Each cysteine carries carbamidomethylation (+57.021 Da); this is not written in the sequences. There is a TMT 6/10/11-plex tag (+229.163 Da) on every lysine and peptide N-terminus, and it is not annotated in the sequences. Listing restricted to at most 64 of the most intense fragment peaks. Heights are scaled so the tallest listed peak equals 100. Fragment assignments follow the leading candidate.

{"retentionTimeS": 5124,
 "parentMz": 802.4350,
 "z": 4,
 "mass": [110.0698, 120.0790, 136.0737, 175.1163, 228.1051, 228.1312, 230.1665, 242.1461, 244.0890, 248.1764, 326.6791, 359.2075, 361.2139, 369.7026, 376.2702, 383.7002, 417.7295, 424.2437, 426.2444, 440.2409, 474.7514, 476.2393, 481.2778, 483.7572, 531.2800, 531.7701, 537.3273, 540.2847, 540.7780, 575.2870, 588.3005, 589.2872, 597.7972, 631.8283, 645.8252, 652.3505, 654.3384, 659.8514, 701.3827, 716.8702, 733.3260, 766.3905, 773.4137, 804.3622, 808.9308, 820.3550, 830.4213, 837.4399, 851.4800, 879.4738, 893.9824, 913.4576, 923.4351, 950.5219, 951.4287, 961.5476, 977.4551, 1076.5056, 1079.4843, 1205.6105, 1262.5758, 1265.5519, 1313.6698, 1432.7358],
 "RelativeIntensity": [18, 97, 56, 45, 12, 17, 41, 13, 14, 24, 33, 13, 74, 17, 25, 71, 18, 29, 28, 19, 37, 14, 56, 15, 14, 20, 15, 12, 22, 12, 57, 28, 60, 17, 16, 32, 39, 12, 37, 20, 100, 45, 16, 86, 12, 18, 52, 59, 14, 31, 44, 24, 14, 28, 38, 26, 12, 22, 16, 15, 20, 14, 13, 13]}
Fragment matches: {"110.07": "imm. H", "175.12": "y1", "228.13": "int(NI)", "230.17": "intact tag", "242.15": "int(IGA)", "326.68": "b4^2", "361.21": "y3", "383.70": "b5^2", "424.24": "b2", "440.24": "b6^2", "474.75": "b7-H2O^2", "476.24": "y4", "481.28": "y7^2", "483.76": "b7^2", "531.77": "b8-H2O^2", "537.33": "b3", "540.78": "b8^2", "589.29": "b9-NH3^2", "597.80": "b9^2", "645.83": "b10-NH3^2", "652.35": "b4", "654.34": "b10^2", "659.85": "y10^2", "716.87": "y11^2", "766.39": "b5", "773.41": "y12^2", "808.93": "y13^2", "837.44": "y14^2", "851.48": "a6", "879.47": "b6", "893.98": "y15^2", "950.52": "y16^2", "961.55": "y7", "1205.61": "y9", "1432.74": "y11"}
Leading candidate: GHLDNISNNLLIGAINIEN(deam)GKAN(deam)SVR, 0.98
PTMs: deamidation on N19 and deamidation on N23; Monoisotopic mass: 3205.7461 Da; Precursor error: -11.0 ppm; Share of listed intensity explained: 54%; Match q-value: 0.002; From protein: Aconitate hydratase, mitochondrial (Aco2, Q99KI0); Position in protein: 608-633; Taxon: Mus musculus; Measured neutral mass: 3205.711 Da; Order taken from the database: G1-H2, E18-N19, G20-A22, S24-V25

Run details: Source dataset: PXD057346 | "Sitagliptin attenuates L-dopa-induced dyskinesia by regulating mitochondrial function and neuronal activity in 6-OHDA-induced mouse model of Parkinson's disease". Taxonomy: Mus musculus. Enzyme: trypsin. Acquisition: HCD on Orbitrap Exploris 240.